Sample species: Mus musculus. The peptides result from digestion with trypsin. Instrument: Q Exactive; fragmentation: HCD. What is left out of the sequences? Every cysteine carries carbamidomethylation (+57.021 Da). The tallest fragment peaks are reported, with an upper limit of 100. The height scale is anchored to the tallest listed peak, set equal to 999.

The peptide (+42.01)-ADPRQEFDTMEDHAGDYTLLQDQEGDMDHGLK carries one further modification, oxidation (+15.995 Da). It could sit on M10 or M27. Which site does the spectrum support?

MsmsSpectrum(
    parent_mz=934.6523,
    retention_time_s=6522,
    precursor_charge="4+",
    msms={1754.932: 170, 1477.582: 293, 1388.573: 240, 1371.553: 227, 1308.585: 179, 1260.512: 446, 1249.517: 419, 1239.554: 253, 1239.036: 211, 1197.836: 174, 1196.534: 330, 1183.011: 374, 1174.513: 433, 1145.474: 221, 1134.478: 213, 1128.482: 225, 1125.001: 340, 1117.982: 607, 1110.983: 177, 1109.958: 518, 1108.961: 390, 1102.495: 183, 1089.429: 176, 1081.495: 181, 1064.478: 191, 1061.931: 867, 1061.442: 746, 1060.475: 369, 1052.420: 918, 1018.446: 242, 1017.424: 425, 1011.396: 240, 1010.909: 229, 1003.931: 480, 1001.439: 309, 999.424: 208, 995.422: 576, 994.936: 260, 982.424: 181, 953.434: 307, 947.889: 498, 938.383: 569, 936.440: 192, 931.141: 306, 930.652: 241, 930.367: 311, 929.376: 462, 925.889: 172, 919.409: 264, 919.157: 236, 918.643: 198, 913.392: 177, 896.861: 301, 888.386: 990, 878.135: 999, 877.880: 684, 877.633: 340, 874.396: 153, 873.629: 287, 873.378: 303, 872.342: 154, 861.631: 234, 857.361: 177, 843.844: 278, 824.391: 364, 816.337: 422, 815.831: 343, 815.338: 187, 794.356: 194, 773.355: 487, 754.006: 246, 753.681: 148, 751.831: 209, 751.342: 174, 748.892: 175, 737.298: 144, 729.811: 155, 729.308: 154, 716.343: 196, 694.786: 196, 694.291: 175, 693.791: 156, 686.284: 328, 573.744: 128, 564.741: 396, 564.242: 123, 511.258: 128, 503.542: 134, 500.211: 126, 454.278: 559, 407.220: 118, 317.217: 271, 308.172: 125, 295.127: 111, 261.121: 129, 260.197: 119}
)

M27 carries the modification: (+42.01)-ADPRQEFDTMEDHAGDYTLLQDQEGDM(+15.99)DHGLK. y8 at 888.386, b18^2 at 1061.442 and b19^2 at 1117.982: consistent with M27, not with M10.

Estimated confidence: firm
Fragment assignments:
260.197,y2
317.217,y3
454.278,y4
716.343,y6
888.386,y8
1017.424,y9
1145.474,y10
1260.512,y11
1388.573,y12
694.786,y12^2
751.342,y13^2
753.681,y20^3
877.633,y30^4
1001.439,b8
1102.495,b9
1477.582,b12
929.376,b16^2
1010.909,b17^2
1061.442,b18^2
1117.982,b19^2
1174.513,b20^2
824.391,y8-64
953.434,y9-64
999.424,y9-18
500.211,y9-18^2
1081.495,y10-64
1128.482,y10-17
564.242,y10-18^2
564.741,y10-17^2
1371.553,y12-17
686.284,y12-17^2
1052.420,b18-18^2
1108.961,b19-18^2
308.172,internal HGL
773.355,internal PRQEFD
877.880,y30^4 isotope
878.135,y30^4 2nd isotope